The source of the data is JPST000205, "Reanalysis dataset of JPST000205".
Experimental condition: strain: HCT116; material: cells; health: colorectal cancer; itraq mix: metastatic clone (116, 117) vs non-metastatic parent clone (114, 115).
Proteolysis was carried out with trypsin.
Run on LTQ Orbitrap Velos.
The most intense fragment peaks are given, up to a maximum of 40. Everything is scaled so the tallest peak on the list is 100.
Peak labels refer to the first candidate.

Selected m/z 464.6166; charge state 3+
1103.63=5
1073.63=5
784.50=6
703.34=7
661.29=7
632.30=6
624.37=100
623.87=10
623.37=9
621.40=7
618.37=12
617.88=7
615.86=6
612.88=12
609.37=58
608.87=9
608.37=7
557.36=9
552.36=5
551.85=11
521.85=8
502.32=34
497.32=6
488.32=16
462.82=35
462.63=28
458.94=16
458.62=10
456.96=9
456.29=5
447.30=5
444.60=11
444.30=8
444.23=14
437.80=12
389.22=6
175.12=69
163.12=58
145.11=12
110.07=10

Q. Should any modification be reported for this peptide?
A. Yes, it is modified: an iTRAQ 4-plex tag on the N-terminus, an iTRAQ 4-plex tag on K1 and an iTRAQ 4-plex tag on K2.

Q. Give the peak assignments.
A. 145.11: tag ion, 175.12: y1, 389.22: y3, 437.80: b4++, 458.62: p-H2O+++, 458.94: p-NH3+++, 502.32: b5++, 551.85: b6++, 609.37: b7++, 632.30: y5, 703.34: y6

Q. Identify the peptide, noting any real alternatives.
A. (+144.10)-K(+144.10)K(+144.10)ANEVDR
Confidence: secure
Runners-up: none

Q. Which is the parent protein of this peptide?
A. Ribose-phosphate pyrophosphokinase 1 (PRPS1, P60891), residues 197 to 204 (shared; other genes: 1).

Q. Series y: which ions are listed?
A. y1, y3, y5 and y6.